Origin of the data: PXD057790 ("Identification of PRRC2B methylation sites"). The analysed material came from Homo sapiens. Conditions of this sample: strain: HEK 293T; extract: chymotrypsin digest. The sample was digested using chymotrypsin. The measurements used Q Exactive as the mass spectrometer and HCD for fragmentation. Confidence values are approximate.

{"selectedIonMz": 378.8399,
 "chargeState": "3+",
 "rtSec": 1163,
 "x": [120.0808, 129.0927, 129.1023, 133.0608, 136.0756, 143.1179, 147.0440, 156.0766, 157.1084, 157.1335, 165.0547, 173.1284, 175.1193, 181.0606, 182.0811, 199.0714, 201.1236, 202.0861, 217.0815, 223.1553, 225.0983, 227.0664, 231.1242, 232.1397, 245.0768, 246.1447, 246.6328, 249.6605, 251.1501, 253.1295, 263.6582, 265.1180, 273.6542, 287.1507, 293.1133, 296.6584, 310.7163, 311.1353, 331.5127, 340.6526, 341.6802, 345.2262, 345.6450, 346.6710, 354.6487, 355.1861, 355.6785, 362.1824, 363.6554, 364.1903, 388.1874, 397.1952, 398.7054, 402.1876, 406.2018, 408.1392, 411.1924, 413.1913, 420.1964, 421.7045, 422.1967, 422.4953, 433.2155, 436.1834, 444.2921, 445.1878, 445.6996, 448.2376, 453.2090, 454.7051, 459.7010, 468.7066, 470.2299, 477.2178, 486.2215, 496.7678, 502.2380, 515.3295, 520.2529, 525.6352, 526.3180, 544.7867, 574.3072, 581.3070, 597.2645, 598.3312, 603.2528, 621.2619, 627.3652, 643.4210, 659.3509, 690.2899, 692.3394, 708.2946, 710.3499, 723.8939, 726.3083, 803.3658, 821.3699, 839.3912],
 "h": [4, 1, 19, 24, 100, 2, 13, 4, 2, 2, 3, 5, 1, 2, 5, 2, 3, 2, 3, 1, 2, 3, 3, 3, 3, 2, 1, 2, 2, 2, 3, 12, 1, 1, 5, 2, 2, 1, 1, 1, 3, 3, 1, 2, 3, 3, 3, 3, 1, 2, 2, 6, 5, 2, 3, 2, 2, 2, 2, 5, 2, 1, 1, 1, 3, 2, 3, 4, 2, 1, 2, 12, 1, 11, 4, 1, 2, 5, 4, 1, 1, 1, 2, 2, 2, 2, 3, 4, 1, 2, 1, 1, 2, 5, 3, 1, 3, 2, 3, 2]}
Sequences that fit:
1. YEDEKHSLN 0.99
Elemental formula: C48H71N13O19 | Monoisotopic mass: 1133.4989 Da | Backbone bonds with an ion: 6 of 8 | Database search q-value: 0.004 | Source protein: Leucine-rich PPR motif-containing protein, mitochondrial (LRPPRC, P42704) | Residues: 1016-1024 | Organism: Homo sapiens | Neutral mass: 1133.498 Da | Cleavage: one end was not made by the enzyme
Fragment assignments: 133.06 -> y(1) | 246.14 -> y(2) | 598.33 -> y(5) | 364.19 -> y(6)^2 | 421.70 -> y(7)^2 | 486.22 -> y(8)^2 | 293.11 -> b(2) | 408.14 -> b(3) | 445.19 -> b(7)^2 | 453.21 -> y(4)-NH3 | 581.31 -> y(5)-NH3 | 710.35 -> y(6)-NH3 | 355.19 -> y(6)-H2O^2 | 355.68 -> y(6)-NH3^2 | 413.19 -> y(7)-NH3^2 | 477.22 -> y(8)-H2O^2 | 436.18 -> b(7)-H2O^2 | 265.12 -> a(2) | 173.13 -> int. SL-CO | 201.12 -> int. SL | 217.08 -> int. ED-CO | 225.10 -> int. HS | 227.07 -> int. ED-H2O | 245.08 -> int. ED | 136.08 -> imm Y